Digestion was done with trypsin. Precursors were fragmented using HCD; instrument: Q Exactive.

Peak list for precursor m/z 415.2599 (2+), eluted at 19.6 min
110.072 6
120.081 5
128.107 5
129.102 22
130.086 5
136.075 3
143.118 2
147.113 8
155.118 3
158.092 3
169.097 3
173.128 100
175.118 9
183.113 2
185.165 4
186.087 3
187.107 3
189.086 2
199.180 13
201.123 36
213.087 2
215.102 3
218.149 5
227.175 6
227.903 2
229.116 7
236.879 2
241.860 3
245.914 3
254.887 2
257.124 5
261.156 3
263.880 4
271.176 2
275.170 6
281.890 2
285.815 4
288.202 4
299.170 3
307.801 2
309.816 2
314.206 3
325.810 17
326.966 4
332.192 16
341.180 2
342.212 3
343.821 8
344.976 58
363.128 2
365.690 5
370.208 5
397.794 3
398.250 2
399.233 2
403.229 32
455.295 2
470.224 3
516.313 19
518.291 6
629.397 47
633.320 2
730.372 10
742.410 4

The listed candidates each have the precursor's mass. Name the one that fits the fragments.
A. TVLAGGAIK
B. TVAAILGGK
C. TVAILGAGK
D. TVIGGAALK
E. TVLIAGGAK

TVLIAGGAK, option E.

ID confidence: 99%
Annotated peaks:
- y1-H2O, 129.102
- y1-NH3, 130.086
- y1, 147.113
- a2, 173.128
- b2-H2O, 183.113
- int(AGG), 186.087
- int(LI-CO), 199.180
- b2, 201.123
- y2, 218.149
- int(LI), 227.175
- int(AGGA), 257.124
- y3, 275.170
- int(IAGG), 299.170
- b3, 314.206
- y4, 332.192
- y5, 403.229
- y6, 516.313
- y7, 629.397